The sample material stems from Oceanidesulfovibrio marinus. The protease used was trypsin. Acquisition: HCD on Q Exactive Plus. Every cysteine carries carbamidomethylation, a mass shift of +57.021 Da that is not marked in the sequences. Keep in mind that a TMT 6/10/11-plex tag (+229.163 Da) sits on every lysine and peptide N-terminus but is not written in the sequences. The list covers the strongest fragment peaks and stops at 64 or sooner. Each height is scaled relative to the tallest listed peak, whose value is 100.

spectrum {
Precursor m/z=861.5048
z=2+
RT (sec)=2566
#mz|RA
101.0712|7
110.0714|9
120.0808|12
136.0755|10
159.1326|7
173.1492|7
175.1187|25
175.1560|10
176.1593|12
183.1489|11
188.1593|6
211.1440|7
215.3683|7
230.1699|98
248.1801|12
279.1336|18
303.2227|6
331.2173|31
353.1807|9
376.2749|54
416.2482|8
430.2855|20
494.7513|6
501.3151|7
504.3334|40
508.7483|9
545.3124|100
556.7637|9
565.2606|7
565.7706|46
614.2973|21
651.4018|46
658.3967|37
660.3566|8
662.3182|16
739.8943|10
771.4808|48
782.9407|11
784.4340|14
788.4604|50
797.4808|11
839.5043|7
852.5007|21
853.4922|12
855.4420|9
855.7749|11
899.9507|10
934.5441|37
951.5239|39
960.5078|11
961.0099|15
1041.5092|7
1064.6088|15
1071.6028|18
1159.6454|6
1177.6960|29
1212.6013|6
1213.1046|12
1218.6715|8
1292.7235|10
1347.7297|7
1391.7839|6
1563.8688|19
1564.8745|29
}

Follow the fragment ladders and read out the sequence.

Neutral precursor mass: 1720.995 Da, from m/z 861.5048 at charge 2+.

y series (read from the C-terminus; start 19.018, water plus a proton):
y1 376.2749: +357.2571 = K(+229.16)
y2 504.3334: +128.0585 = Q
y3 651.4018: +147.0684 = F
y4 788.4604: +137.0586 = H
y5 951.5239: +163.0635 = Y
y6 1064.6088: +113.0849 = L/I
y7 1177.6960: +113.0872 = L/I
y8 1292.7235: +115.0275 = D
y9 1391.7839: +99.0604 = V
Last y ion to MH+: 330.22 = T with the terminal +229.16

The b series is read from the N-terminus and starts from a proton (1.007):
b1 331.2173: +330.2100 = T with the terminal +229.16
b2 430.2855: +99.0682 = V
b3 545.3124: +115.0269 = D
b4 658.3967: +113.0843 = L/I
b5 771.4808: +113.0841 = L/I
b6 934.5441: +163.0633 = Y
b7 1071.6028: +137.0587 = H
b8 1218.6715: +147.0687 = F
Beyond the last b ion, up to the whole peptide (MH+, less water): 485.32 = a gap that fits K(+229.16) + Q (order open)

The peptide in the match is TVDLLYHFQK, at 1720.992 Da by calculation. The ladders do not distinguish L from I.

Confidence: almost certain
Assignments: 101.0712 is Q immonium, 110.0714 is H immonium, 120.0808 is F immonium, 136.0755 is Y immonium, 230.1699 is tag ion, 303.2227 is a1, 331.2173 is b1, 376.2749 is y1, 430.2855 is b2, 504.3334 is y2, 545.3124 is b3, 651.4018 is y3, 658.3967 is b4, 771.4808 is b5, 788.4604 is y4, 852.5007 is precursor-H2O 2+, 934.5441 is b6, 951.5239 is y5, 1064.6088 is y6, 1071.6028 is b7, 1177.6960 is y7, 1218.6715 is b8, 1292.7235 is y8, 1391.7839 is y9